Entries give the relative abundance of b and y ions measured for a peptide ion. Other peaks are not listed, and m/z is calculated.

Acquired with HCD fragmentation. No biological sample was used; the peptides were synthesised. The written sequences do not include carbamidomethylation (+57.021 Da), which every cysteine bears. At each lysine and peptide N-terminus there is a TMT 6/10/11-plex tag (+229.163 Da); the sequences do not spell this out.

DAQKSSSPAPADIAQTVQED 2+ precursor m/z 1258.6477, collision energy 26
BEGIN PEAKS
	134.0448, 30 "y1"
	345.1971, 320 "b1"
	391.1460, 190 "y3"
	490.2144, 50 "y4"
	544.2928, 70 "b3"
	591.2620, 80 "y5"
	719.3206, 140 "y6"
	749.9169, 40 "b11 2+"
	790.3577, 130 "y7"
	807.4304, 650 "b12 2+"
	863.9724, 350 "b13 2+"
	899.4910, 390 "b14 2+"
	901.5507, 150 "b4"
	903.4418, 160 "y8"
	963.5203, 980 "b15 2+"
	988.5828, 80 "b5"
	1014.0441, 870 "b16 2+"
	1063.5784, 970 "b17 2+"
	1075.6147, 120 "b6"
	1127.6077, 840 "b18 2+"
	1162.6469, 400 "b7"
	1186.5586, 300 "y11"
	1192.1289, 1000 "b19 2+"
	1330.7367, 550 "b9"
	1354.6486, 250 "y13"
	1441.6805, 50 "y14"
	1498.8265, 50 "b11"
	1613.8535, 180 "b12"
	1726.9376, 80 "b13"
	1797.9747, 30 "b14"
END PEAKS

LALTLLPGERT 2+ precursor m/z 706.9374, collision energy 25
BEGIN PEAKS
	276.1666, 280 "y2"
	343.2543, 860 "b1"
	414.2914, 410 "b2"
	527.3754, 470 "b3"
	559.2834, 820 "y5"
	628.4232, 240 "b4"
	647.4082, 880 "b10 2+"
	672.3675, 260 "y6"
	741.5072, 560 "b5"
	785.4516, 230 "y7"
	854.5912, 1000 "b6"
	886.4993, 370 "y8"
	999.5833, 320 "y9"
	1070.6205, 570 "y10"
	1137.7081, 140 "b9"
END PEAKS

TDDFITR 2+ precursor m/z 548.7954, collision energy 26
BEGIN PEAKS
	175.1190, 400 "y1"
	446.2448, 400 "b2"
	536.3191, 1000 "y4"
	561.2718, 1000 "b3"
	651.3461, 200 "y5"
	708.3402, 200 "b4"
	821.4243, 400 "b5"
	922.4719, 200 "b6"
END PEAKS

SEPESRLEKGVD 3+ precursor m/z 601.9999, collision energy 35
BEGIN PEAKS
	317.2022, 100 "b1"
	446.2448, 480 "b2"
	458.2403, 160 "b6 2+"
	543.2976, 50 "b3"
	566.8298, 1000 "y8 2+"
	579.3036, 100 "b8 2+"
	647.3926, 150 "y4"
	672.3402, 760 "b4"
	679.8775, 460 "y10 2+"
	744.3988, 110 "y11 2+"
	776.4351, 70 "y5"
	889.5192, 90 "y6"
END PEAKS

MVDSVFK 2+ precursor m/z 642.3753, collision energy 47
BEGIN PEAKS
	361.2107, 880 "b1"
	376.2757, 420 "y1"
	460.2791, 210 "b2"
	523.3442, 440 "y2"
	575.3060, 1000 "b3"
	622.4125, 60 "y3"
	662.3381, 500 "b4"
	709.4446, 200 "y4"
	761.4065, 90 "b5"
	824.4716, 50 "y5"
	908.4749, 20 "b6"
	923.5400, 30 "y6"
END PEAKS

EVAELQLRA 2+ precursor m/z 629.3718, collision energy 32
BEGIN PEAKS
	246.1561, 90 "y2"
	359.2128, 710 "b1"
	458.2812, 290 "b2"
	487.2987, 50 "y4"
	529.3184, 240 "b3"
	584.8480, 940 "b8 2+"
	600.3828, 610 "y5"
	658.3609, 1000 "b4"
	729.4254, 100 "y6"
	771.4450, 310 "b5"
	800.4625, 240 "y7"
	899.5309, 610 "y8"
	1012.5876, 70 "b7"
END PEAKS

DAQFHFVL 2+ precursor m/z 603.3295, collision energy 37
BEGIN PEAKS
	231.1703, 30 "y2"
	345.1971, 50 "b1"
	414.7137, 1000 "b5 2+"
	416.2343, 70 "b2"
	488.2479, 160 "b6 2+"
	515.2977, 10 "y4"
	537.7822, 20 "b7 2+"
	544.2928, 520 "b3"
	691.3613, 850 "b4"
	828.4202, 70 "b5"
END PEAKS

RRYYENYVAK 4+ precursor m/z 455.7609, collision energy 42
BEGIN PEAKS
	271.6898, 20 "b2 2+"
	290.1712, 10 "b4 3+"
	333.1854, 110 "b5 3+"
	353.2215, 10 "b3 2+"
	371.1997, 100 "b6 3+"
	376.2757, 340 "y1"
	386.2713, 20 "b1"
	412.2474, 50 "y5 2+"
	434.7532, 40 "b4 2+"
	447.3128, 1000 "y2"
	476.7687, 90 "y6 2+"
	499.2745, 220 "b5 2+"
	546.3813, 80 "y3"
	556.2960, 710 "b6 2+"
	637.8276, 30 "b7 2+"
	1111.5846, 20 "b6"
END PEAKS

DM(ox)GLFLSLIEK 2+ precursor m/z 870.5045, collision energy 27
BEGIN PEAKS
	345.1971, 590 "b1"
	376.2757, 1000 "y1"
	492.2325, 190 "b2"
	505.3183, 610 "y2"
	549.2540, 60 "b3"
	618.4024, 350 "y3"
	662.3381, 310 "b4"
	731.4865, 240 "y4"
	809.4065, 270 "b5"
	818.5185, 570 "y5"
	922.4905, 220 "b6"
	931.6025, 280 "y6"
	1009.5226, 100 "b7"
	1078.6710, 160 "y7"
	1122.6067, 60 "b8"
	1235.6907, 90 "b9"
	1248.7765, 90 "y9"
	1364.7333, 100 "b10"
	1395.8119, 50 "y10"
END PEAKS